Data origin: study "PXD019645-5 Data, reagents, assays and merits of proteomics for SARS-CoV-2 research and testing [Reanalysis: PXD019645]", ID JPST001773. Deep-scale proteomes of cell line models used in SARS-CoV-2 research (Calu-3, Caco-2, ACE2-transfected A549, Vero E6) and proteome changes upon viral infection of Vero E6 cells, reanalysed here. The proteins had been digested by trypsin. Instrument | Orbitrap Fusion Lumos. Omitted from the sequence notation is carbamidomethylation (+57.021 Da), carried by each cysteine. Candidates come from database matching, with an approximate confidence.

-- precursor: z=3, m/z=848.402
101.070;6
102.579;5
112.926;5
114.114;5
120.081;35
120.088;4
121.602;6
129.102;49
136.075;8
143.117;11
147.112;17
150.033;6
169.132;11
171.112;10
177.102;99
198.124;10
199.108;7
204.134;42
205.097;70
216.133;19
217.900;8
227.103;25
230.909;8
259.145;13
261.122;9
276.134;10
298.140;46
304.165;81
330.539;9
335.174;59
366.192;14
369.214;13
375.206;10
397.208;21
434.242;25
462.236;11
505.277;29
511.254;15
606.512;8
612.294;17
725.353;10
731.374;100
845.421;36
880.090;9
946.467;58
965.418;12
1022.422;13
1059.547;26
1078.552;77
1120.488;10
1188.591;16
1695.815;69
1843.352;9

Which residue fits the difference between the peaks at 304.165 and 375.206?
A gap of 71.041 fits alanine (A), residue mass 71.037.

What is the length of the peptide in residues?
The peptide is 24 residues long.

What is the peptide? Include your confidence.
{"GFVASSKPYNGCSELTNPEAVMGK": "very high, 99%"}

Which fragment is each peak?
147.112 y1
204.134 y2
335.174 y3
434.242 y4
505.277 y5
731.374 y7
366.192 y7^2
845.421 y8
946.467 y9
1059.547 y10
1188.591 y11
205.097 b2
304.165 b3
375.206 b4
462.236 b5
129.102 y1-H2O
177.102 a2
143.117 internal VA-CO
171.112 internal VA
198.124 internal SK-H2O
199.108 internal PE-CO
216.133 internal SK
227.103 internal PE
261.122 internal PY
298.140 internal PEA
397.208 internal PEAV
120.081 F immonium
136.075 Y immonium

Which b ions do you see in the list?
b2, b3, b4 and b5.

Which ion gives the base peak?
The annotation at m/z 731.374 is y7, which stands for the last 7 residues (PEAVMGK), charge 1+.

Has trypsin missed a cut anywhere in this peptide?
The peptide contains none.